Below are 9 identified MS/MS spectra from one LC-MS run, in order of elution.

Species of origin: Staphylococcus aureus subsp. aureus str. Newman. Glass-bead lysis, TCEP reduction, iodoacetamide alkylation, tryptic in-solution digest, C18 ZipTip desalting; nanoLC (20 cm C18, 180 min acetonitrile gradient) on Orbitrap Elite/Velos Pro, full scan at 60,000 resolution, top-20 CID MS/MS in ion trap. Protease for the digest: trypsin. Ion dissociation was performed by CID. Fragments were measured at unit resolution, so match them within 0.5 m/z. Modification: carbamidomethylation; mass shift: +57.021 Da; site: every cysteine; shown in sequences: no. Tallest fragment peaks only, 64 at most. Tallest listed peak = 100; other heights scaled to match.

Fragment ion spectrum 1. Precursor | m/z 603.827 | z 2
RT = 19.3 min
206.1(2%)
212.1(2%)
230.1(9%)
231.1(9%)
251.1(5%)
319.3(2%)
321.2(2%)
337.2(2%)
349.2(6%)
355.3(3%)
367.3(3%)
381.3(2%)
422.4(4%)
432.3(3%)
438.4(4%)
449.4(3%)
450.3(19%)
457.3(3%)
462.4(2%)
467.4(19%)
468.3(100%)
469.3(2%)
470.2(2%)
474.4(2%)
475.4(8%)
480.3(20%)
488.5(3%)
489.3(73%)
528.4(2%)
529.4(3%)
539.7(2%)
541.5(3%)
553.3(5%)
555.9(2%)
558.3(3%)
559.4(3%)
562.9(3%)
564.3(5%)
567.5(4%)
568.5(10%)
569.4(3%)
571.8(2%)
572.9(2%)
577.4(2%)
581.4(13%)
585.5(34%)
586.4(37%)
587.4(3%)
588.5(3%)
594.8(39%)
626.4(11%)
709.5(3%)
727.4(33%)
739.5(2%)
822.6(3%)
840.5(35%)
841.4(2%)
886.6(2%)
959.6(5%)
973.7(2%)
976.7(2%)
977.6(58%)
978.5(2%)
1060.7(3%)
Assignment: TKHLTGTFSSK
Posterior probability: 0.99
Species: Staphylococcus aureus | Measured neutral mass: 1205.639 Da
Fragment ions:
321.2	y(3)
468.3	y(4)
626.4	y(6)
727.4	y(7)
840.5	y(8)
977.6	y(9)
489.3	y(9)^2
230.1	b(2)
367.3	b(3)
480.3	b(4)
581.4	b(5)
739.5	b(7)
886.6	b(8)
1060.7	b(10)
450.3	y(4)-H2O
709.5	y(7)-H2O
822.6	y(8)-H2O
959.6	y(9)-H2O
212.1	b(2)-H2O
349.2	b(3)-H2O
462.4	b(4)-H2O
564.3	b(5)-NH3
594.8	parent-H2O^2
469.3	y(4) iso1
841.4	y(8) iso1
978.5	y(9) iso1

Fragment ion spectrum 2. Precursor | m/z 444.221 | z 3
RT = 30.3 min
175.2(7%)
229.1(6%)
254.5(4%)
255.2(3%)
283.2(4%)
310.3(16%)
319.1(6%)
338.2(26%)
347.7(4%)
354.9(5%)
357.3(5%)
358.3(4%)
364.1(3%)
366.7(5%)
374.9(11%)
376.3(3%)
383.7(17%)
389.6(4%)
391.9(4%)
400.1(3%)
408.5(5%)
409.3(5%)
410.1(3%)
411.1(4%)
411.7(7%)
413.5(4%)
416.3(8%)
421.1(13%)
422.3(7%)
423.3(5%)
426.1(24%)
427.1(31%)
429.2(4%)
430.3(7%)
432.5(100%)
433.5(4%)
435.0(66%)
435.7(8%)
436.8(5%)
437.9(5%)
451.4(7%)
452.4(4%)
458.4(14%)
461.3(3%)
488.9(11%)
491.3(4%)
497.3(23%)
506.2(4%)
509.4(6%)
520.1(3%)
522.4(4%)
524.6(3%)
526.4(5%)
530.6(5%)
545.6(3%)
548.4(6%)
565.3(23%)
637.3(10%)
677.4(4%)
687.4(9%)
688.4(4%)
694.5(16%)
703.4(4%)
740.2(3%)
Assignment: HTVNGQENLYR
Posterior probability: 0.99
Species: Staphylococcus aureus | Measured neutral mass: 1329.641 Da
Fragment ions:
175.2	y(1)
451.4	y(3)
565.3	y(4)
694.5	y(5)
347.7	y(5)^2
411.7	y(6)^2
509.4	b(5)
255.2	b(5)^2
637.3	b(6)
383.7	b(7)^2
548.4	y(4)-NH3
374.9	b(7)-H2O^2
310.3	a(3) or b(6)-H2O^2
338.2	y(2) or b(3)
497.3	y(8)^2 or b(9)^2

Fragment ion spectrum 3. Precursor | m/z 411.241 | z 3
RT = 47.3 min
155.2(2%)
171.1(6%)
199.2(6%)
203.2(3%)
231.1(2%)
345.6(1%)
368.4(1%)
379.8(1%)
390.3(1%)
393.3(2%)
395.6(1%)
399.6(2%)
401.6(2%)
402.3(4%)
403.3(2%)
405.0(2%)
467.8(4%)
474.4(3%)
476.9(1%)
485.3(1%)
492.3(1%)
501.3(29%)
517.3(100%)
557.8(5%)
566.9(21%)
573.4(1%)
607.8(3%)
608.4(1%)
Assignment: VVVEGVNIM[Oxidation]KK
Posterior probability: 0.90
Species: Staphylococcus aureus | Measured neutral mass: 1230.701 Da
Fragment ions:
467.8	y(8)^2
566.9	y(10)^2
199.2	b(2)
557.8	y(10)-H2O^2
171.1	a(2)
517.3	y(9)^2 or y(4)-H2O

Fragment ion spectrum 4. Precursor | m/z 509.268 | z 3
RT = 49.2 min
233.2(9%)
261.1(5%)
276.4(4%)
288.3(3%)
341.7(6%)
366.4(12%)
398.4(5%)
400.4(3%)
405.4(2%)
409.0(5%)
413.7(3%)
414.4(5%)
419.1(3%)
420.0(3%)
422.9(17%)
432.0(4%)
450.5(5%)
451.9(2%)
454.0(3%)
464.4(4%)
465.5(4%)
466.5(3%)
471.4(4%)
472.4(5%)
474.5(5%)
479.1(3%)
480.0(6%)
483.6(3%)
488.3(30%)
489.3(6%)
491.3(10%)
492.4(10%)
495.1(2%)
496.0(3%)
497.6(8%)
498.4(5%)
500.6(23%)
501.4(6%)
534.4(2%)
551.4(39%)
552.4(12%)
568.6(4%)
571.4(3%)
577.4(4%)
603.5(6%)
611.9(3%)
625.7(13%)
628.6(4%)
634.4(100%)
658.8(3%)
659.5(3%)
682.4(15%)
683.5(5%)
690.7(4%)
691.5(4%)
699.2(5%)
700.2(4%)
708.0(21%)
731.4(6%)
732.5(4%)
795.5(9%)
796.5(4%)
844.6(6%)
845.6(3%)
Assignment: GREPYQIMPGHIK
Posterior probability: 0.95
Species: Staphylococcus aureus | Measured neutral mass: 1524.782 Da
Fragment ions:
551.4	y(5)
682.4	y(6)
341.7	y(6)^2
795.5	y(7)
731.4	b(6)
366.4	b(6)^2
844.6	b(7)
422.9	b(7)^2
488.3	b(8)^2
552.4	y(5) iso1
683.5	y(6) iso1
732.5	b(6) iso1
796.5	y(7) iso1
845.6	b(7) iso1

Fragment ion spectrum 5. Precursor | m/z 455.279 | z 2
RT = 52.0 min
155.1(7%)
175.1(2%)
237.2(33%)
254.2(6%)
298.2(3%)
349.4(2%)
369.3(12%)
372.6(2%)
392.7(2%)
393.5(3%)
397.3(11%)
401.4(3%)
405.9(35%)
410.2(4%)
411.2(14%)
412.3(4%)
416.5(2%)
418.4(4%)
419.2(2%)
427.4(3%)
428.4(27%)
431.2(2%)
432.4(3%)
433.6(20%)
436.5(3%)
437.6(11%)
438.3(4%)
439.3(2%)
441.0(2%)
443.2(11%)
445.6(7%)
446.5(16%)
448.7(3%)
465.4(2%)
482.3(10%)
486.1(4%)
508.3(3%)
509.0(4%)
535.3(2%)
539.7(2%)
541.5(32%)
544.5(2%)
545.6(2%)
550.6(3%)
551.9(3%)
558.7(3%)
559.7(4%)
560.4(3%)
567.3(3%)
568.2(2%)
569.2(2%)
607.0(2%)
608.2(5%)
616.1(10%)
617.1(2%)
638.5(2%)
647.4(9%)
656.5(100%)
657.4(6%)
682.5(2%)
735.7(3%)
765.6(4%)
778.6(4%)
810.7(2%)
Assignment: VGVLATPPR
Posterior probability: 0.90
Species: Staphylococcus aureus | Measured neutral mass: 908.543 Da
Fragment ions:
405.9	y(8)^2
638.5	b(7)
254.2	y(2)-H2O
369.3	y(3) or b(4)
541.5	y(5) or b(6)
446.5	parent-H2O^2

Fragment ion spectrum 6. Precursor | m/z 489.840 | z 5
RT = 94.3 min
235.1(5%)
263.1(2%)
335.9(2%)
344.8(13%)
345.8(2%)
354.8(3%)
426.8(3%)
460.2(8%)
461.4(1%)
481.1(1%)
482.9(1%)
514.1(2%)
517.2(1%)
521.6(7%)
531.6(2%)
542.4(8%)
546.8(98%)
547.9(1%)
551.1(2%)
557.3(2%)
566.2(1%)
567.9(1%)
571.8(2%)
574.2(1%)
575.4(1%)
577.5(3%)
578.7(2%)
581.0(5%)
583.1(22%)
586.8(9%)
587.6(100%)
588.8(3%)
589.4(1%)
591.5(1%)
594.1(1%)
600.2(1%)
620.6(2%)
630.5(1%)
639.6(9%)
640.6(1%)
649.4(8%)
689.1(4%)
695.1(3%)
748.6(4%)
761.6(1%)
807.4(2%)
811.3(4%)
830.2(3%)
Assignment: VYTHFEEYVTDHVHPMTALR
Posterior probability: 0.99
Species: Staphylococcus aureus | Measured neutral mass: 2444.164 Da
Fragment ions:
460.2	y(4)
344.8	y(6)^2
639.6	y(11)^2
514.1	y(13)^3
649.4	y(16)^3
263.1	b(2)
586.8	b(14)^3
235.1	a(2)
461.4	y(4) iso1

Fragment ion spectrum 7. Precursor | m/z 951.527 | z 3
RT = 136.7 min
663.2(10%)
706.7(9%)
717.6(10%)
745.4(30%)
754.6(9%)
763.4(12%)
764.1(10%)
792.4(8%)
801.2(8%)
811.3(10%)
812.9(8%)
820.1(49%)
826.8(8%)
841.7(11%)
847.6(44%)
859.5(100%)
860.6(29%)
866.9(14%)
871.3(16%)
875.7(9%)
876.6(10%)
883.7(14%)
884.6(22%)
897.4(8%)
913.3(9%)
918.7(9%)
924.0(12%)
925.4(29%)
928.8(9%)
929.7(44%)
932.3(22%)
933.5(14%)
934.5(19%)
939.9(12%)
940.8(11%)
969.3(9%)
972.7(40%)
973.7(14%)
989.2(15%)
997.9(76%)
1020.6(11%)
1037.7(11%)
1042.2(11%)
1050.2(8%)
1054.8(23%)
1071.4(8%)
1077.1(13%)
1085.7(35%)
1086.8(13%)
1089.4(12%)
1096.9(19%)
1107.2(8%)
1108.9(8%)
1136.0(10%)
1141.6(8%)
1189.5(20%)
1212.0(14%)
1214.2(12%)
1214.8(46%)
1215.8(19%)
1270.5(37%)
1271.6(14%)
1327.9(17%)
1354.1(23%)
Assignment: VQSLAQKLDLDISNIELINPATSELK
Posterior probability: 0.90
Species: Staphylococcus aureus | Measured neutral mass: 2851.559 Da
Fragment ions:
745.4	y(7)
859.5	y(8)
972.7	y(9)
1085.7	y(10)
1214.8	y(11)
1327.9	y(12)
706.7	b(13)^2
763.4	b(14)^2
820.1	b(15)^2
884.6	b(16)^2
997.9	b(18)^2
1054.8	b(19)^2
1189.5	b(22)^2
1354.1	b(25)^2
860.6	y(8) iso1
973.7	y(9) iso1
1086.8	y(10) iso1
1215.8	y(11) iso1

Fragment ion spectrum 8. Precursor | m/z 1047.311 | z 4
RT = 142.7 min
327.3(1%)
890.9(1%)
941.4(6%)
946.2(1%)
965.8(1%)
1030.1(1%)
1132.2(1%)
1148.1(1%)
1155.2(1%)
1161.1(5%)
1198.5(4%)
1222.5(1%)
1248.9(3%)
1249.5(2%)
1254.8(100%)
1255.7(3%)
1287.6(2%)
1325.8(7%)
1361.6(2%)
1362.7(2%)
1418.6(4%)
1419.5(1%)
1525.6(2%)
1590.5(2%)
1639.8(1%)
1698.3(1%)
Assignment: LVNVPALSDVETINNVLTTLNADVTYKKDENAVVVDATK
Posterior probability: 0.90
Species: Staphylococcus aureus | Measured neutral mass: 4185.215 Da
Fragment ions:
1254.8	y(23)^2
1418.6	y(26)^2
1325.8	y(37)^3
1248.9	y(35)-NH3^3

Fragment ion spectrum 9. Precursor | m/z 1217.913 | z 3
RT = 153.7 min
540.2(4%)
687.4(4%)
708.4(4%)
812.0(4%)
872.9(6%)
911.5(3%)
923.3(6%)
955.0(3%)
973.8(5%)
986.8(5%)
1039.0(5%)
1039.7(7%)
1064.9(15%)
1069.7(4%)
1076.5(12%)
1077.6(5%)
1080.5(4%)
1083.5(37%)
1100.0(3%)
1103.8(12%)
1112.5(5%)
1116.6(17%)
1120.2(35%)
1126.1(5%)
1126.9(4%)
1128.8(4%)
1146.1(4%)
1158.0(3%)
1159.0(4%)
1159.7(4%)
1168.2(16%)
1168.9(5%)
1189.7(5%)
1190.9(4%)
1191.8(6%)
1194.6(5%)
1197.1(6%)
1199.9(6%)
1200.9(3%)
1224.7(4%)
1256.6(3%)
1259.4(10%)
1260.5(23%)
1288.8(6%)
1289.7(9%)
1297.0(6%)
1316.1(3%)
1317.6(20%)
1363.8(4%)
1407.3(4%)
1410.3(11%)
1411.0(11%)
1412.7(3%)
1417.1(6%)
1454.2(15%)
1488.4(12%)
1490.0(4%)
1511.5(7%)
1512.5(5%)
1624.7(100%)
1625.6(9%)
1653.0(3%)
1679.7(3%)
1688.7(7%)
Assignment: FEQPEDSWNALEEMTTNAEAILEELGLPYRR
Posterior probability: 0.90
Species: Staphylococcus aureus | Measured neutral mass: 3650.717 Da
Fragment ions:
923.3	y(16)^2
973.8	y(17)^2
1103.8	y(19)^2
1168.2	y(20)^2
1224.7	y(21)^2
1410.3	y(24)^2
1454.2	y(25)^2
1511.5	y(26)^2
1624.7	y(28)^2
1083.5	y(28)^3
1317.6	b(11)
955.0	b(16)^2
1412.7	y(12)-NH3
1120.2	y(29)-H2O^3
1116.6	b(9)-NH3
1260.5	b(22)^2 or y(22)^2